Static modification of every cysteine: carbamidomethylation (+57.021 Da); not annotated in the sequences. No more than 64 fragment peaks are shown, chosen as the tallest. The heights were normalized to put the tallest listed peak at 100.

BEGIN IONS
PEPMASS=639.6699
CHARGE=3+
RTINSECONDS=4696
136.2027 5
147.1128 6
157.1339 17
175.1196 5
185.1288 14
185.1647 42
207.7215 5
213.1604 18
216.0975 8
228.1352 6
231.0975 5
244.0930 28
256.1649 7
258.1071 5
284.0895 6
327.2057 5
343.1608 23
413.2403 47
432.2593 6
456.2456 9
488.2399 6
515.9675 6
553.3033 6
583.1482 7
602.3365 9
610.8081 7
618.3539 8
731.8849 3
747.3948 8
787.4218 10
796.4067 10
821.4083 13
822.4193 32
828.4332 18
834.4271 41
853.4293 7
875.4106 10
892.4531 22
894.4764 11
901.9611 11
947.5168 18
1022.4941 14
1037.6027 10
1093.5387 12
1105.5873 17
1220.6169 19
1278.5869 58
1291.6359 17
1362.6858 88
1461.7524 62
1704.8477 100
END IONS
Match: VLNEVAADSALSESVREK
Confidence: firm
Also possible: none found
Modifications: none | Calculated mass: 1915.9851 Da | Share of listed intensity explained: 62%
Peaks accounted for: 147.1128: y1; 432.2593: y3; 618.3539: y5; 747.3948: y6; 834.4271: y7; 947.5168: y8; 1105.5873: y10; 553.3033: y10++; 1220.6169: y11; 610.8081: y11++; 1291.6359: y12; 1362.6858: y13; 1461.7524: y14; 1704.8477: y16; 213.1604: b2; 327.2057: b3; 456.2456: b4; 185.1647: a2; 157.1339: int(AL-CO); 185.1288: int(AL); 216.0975: int(NE-CO); 228.1352: int(LN); 244.0930: int(NE); 258.1071: int(AAD); 343.1608: int(NEV)

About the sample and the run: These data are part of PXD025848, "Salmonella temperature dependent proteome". In terms of species, the sample is from Salmonella enterica subsp. enterica serovar Typhimurium str. 14028S. Sample conditions: strain: 14028s (NCTC 12023); genotype: wild type; material: whole cell lysate; treatment: growth temperature 20 °C; medium: LB medium. The digest was prepared with trypsin. For these measurements the instrument was Q Exactive.